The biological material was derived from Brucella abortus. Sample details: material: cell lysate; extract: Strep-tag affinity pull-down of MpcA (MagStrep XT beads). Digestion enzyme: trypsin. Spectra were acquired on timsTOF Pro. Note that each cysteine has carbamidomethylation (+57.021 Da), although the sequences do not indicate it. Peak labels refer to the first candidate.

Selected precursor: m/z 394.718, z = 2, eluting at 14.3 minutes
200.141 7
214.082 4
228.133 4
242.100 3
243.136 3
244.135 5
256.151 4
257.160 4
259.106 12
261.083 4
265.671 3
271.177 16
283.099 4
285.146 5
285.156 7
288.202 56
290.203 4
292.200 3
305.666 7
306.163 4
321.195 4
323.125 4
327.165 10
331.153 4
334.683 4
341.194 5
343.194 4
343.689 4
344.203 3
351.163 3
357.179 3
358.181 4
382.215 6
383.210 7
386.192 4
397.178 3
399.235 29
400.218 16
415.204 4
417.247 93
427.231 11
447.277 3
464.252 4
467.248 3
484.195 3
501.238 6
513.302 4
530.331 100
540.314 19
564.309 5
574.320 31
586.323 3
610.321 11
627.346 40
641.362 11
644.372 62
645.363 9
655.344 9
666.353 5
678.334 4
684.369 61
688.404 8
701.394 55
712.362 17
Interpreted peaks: y_2 +IR 288.202; y_3 +E 417.247; y_4 +I 530.331; y_4(2+) 265.671; y_5 +N 644.372; y_6 +G 701.394; b_3 +SGN 259.106; b_5 +IE 501.238; y_2-17 271.177; y_3-18 399.235; y_3-17 400.218; y_4-17 513.302; y_5-17 627.346; y_6-17 684.369; b_5-17 484.195; NI-28 internal 200.141; NI internal 228.133; IE internal 243.136; GNI internal 285.156; NIE internal 357.179
Likeliest peptide: SGNIEIR
Probability: 99%
PTMs: none | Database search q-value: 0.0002 | Protein: N-acetyltransferase domain-containing protein (BruAb1_1581, Q57BS8) | Protein positions: 2-8 | Taxon: Brucella abortus | Precursor neutral mass: 787.421 Da